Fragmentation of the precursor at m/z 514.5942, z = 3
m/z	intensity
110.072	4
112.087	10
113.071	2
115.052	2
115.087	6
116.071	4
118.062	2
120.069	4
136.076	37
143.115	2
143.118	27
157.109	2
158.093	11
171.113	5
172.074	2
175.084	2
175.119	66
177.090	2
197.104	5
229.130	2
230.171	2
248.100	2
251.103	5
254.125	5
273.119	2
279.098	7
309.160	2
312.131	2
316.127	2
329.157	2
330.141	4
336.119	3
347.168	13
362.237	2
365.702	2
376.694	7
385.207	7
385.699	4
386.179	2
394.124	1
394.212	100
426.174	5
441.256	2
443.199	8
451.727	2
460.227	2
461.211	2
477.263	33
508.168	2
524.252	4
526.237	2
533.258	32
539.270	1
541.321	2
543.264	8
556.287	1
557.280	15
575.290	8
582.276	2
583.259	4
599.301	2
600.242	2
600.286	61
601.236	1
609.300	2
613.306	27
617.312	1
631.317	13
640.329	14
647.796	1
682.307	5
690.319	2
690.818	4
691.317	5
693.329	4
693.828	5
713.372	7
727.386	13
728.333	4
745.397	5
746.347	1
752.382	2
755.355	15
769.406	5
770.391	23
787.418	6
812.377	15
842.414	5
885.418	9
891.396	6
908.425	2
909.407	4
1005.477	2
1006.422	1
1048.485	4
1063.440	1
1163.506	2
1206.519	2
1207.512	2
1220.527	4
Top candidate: [+304.2071]-GDYDGIGGRGDR
Certainty: firm, 99%
Also possible: none close
Elemental formula: C57[13C]7H101N19[15N]2O23
Calculated mass: 1540.7555 Da
Precursor mass error: +3.4 ppm
Bond coverage: 8 of 11
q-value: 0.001
Protein: ATP-dependent RNA helicase DDX3X (Ddx3x, Q62167)
Species: Mus musculus
Fragment ions:
112.087: imm. R-NH3
136.076: imm. Y
143.118: internal-GI-CO
157.109: y1-H2O
158.093: y1-NH3
171.113: internal-GI
175.119: y1
251.103: internal-DY-CO
273.119: y2-NH3
279.098: internal-DY
309.160: y6++
329.157: y3-H2O
330.141: y3-NH3
336.119: internal-YDG
347.168: y3
362.237: b1
365.702: y7++
385.207: y8-H2O++
385.699: y8-NH3++
386.179: internal-GRGD
394.124: internal-DYD
394.212: y8++
451.727: y9++
477.263: b2
524.252: y10-H2O++
533.258: y10++
543.264: y5-NH3
599.301: y6-H2O
600.286: y6-NH3
617.312: y6
640.329: b3
713.372: y7-NH3
755.355: b4
769.406: y8-H2O
770.391: y8-NH3
787.418: y8
812.377: b5
885.418: y9-NH3
1048.485: y10-NH3
1163.506: y11-NH3

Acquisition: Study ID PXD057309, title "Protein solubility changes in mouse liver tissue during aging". Organism(s): Mus musculus. Sample conditions: run type: fraction series; material: liver; fraction: 15. Proteolysis: trypsin. Mass spectrometer: Orbitrap Exploris 480. Fragmentation method: HCD.